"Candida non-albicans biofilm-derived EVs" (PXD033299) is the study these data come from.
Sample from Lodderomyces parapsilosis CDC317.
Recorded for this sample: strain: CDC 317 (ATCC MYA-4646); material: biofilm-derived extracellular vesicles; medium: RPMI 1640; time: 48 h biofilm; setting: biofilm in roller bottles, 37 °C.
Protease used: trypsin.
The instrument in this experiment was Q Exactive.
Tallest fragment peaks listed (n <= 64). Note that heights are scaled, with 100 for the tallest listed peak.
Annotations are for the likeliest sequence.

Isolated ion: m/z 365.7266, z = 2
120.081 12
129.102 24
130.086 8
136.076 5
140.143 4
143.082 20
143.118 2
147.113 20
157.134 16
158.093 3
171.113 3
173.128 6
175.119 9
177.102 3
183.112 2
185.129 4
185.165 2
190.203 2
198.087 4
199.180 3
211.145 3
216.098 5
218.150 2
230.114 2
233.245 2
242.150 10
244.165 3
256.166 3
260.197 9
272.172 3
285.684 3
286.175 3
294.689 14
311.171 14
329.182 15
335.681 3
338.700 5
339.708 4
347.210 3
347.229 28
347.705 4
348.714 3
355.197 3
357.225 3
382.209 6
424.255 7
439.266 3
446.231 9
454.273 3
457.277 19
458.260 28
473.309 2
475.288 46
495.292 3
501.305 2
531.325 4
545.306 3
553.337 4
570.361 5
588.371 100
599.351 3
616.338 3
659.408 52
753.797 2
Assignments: 588.371 = y5+, 659.408 = y6+, 475.288 = y4+, 347.229 = y3+, 458.260 = y4-NH3+, 129.102 = y1-H2O+, 143.082 = b2+, 147.113 = y1+, 457.277 = y4-H2O+, 157.134 = internal-AI-CO, 329.182 = internal-IQS, 311.171 = internal-IQS-H2O, 294.689 = y5++, 242.150 = internal-IQ, 260.197 = y2+, 130.086 = y1-NH3+, 570.361 = y5-H2O+, 216.098 = internal-QS, 185.129 = internal-AI, 198.087 = internal-QS-H2O, 256.166 = b3+, 286.175 = y5-NH3++, 285.684 = y5-H2O++
Candidates:
  AAIQSIK, probability 99%
PTMs: none
Chemical formula: C32H59N9O10
Calculated monoisotopic mass: 729.4385 Da
Precursor error: +0.2 ppm
Matched intensity: 74%
Cleavages seen: 6 of 6
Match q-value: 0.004
Protein: Uncharacterized protein (MP65, G8BJX3)
Taxon: Candida parapsilosis
Precursor neutral mass: 729.439 Da
Cleavage: one end was not made by the enzyme